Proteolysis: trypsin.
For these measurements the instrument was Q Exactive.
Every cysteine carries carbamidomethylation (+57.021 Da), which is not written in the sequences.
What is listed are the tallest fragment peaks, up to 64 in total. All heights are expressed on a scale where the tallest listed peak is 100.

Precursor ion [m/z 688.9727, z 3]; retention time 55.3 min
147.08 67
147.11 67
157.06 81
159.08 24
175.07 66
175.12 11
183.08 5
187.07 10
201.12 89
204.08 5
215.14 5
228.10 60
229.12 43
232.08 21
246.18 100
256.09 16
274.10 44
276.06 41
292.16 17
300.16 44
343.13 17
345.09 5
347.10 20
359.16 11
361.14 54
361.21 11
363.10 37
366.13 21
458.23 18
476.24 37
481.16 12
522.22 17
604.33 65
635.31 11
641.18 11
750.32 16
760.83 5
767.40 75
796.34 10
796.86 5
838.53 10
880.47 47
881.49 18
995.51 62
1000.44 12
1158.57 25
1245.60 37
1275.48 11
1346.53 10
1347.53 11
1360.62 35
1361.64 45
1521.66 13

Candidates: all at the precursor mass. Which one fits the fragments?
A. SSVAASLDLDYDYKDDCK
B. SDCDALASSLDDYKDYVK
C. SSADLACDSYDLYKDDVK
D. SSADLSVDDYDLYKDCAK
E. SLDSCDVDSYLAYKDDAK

Choice C (SSADLACDSYDLYKDDVK). The counts of b and y ions that match are 2 for A, 5 for B, 15 for C, 4 for D and 2 for E.

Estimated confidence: 0.99
Annotated peaks: 246.18 is y2, 201.12 is DL-28 internal, 157.06 is b2-18, 767.40 is y6, 147.11 is y1, 147.08 is a2, 175.07 is b2, 604.33 is y5, 995.51 is y8, 228.10 is b3-18, 361.14 is b4, 880.47 is y7, 274.10 is SAD internal, 300.16 is ADL internal, 229.12 is DL internal, 276.06 is CD internal, 1245.60 is y10, 476.24 is y4, 363.10 is CDS internal, 1360.62 is y11, 1158.57 is y9, 159.08 is SA internal, 366.13 is DSY internal, 232.08 is AC internal, 347.10 is ACD internal, 458.23 is y4-18, 292.16 is YK internal, 522.22 is YKDD internal, 343.13 is b4-18, 256.09 is SAD-18 internal, 481.16 is DSYD internal, 359.16 is KDD internal, 361.21 is y3, 187.07 is AD internal, 796.34 is y13^2, 760.83 is y12^2, 345.09 is CDS-18 internal, 204.08 is AC-28 internal